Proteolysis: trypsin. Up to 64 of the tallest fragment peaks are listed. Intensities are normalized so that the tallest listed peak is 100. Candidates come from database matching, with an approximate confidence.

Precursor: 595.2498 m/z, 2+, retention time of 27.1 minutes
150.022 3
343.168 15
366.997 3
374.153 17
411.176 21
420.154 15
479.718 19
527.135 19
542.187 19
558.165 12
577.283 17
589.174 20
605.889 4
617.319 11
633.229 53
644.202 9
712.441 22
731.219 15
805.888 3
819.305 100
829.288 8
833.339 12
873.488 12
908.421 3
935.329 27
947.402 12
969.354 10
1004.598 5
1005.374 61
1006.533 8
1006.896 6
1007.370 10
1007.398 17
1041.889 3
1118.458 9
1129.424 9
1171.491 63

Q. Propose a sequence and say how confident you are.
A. AIADWY[Phospho]NEK - 98%

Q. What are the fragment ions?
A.
| m/z | ion |
|---|---|
| 819.305 | y_5 |
| 1005.374 | y_7 |
| 633.229 | y_4 |
| 1118.458 | y_8 |

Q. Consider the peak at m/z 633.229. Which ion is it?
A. What appears at m/z 633.229 is y_4, namely the last 4 residues (YNEK), charge 1+.

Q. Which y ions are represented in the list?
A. y4, y5, y7 and y8.